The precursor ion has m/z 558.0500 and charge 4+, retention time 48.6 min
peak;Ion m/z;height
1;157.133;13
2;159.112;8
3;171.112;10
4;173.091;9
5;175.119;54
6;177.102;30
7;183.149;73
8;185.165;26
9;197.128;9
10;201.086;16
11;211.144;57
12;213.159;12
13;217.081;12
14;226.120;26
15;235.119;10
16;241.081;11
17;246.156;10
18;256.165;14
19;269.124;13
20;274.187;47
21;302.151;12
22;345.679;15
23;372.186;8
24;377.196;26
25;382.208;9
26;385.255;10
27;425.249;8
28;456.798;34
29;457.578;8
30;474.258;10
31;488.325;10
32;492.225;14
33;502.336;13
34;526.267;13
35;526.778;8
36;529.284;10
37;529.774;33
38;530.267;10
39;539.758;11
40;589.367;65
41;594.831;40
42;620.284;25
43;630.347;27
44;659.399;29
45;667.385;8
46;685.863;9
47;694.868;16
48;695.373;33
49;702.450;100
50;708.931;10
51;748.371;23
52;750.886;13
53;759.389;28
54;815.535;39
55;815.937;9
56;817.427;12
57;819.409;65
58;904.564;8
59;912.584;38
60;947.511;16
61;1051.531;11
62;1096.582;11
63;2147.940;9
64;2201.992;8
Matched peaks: 175.119 [y1], 246.156 [y2], 269.124 [b2-NH3], 372.186 [int. KQD], 377.196 [y3], 382.208 [b3-NH3], 474.258 [y8²⁺], 492.225 [y4], 529.284 [y9-H2O²⁺], 529.774 [y9-NH3²⁺], 594.831 [y10²⁺], 620.284 [y5], 630.347 [y11²⁺], 685.863 [y12-H2O²⁺], 694.868 [y12²⁺], 695.373 [b6-NH3], 748.371 [y6], 750.886 [y13-NH3²⁺], 759.389 [y13²⁺], 815.937 [y14²⁺], 819.409 [y7], 947.511 [y8]
Likeliest peptide: (carb)-NKLAELEEALQKAKQDMAR [probable, 90%]
PTMs: carbamylation on the N-terminus
Theoretical neutral mass: 2228.1583 Da
Share of listed intensity explained: 36%
Backbone bonds with an ion: 13 of 18
Species: Homo sapiens
Neutral mass: 2228.171 Da
Order not shown by the fragments: N1-E5, L10-Q11

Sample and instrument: Species: Homo sapiens. Sample details: material: lung tissue; clinical group: lung squamous cell carcinoma tumor; method: label-free LC-MS/MS, Q Exactive, basic reversed-phase fractionation; fraction: bRPLC fraction 06. Cleavage enzyme: trypsin. How were the ions fragmented? By HCD.